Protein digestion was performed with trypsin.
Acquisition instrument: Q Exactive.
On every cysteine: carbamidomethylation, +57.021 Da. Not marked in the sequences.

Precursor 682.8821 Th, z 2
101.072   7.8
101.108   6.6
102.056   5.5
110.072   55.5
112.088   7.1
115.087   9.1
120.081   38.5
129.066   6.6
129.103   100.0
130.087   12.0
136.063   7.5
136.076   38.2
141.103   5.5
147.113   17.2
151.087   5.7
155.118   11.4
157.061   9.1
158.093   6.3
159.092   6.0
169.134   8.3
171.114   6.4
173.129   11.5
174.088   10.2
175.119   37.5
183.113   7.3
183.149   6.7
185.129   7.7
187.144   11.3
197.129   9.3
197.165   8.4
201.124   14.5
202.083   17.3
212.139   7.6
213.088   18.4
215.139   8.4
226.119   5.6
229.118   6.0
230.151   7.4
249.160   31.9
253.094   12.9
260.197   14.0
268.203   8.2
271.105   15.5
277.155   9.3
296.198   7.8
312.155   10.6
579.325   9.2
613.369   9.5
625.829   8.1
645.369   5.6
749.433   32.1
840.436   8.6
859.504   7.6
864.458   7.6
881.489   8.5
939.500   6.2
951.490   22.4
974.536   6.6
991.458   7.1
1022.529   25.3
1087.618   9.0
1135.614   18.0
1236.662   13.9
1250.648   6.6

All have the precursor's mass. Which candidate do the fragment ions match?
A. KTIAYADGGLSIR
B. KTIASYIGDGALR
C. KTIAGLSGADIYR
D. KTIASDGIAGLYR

The answer is D.

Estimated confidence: 99%
Identified fragments: 101.108 a1, 112.088 R-NH3 immonium, 136.076 Y immonium, 158.093 y1-NH3, 175.119 y1, 212.139 b2-H2O, 230.151 b2, 579.325 y5, 749.433 y7, 864.458 y8, 951.490 y9, 1022.529 y10, 1135.614 y11, 1236.662 y12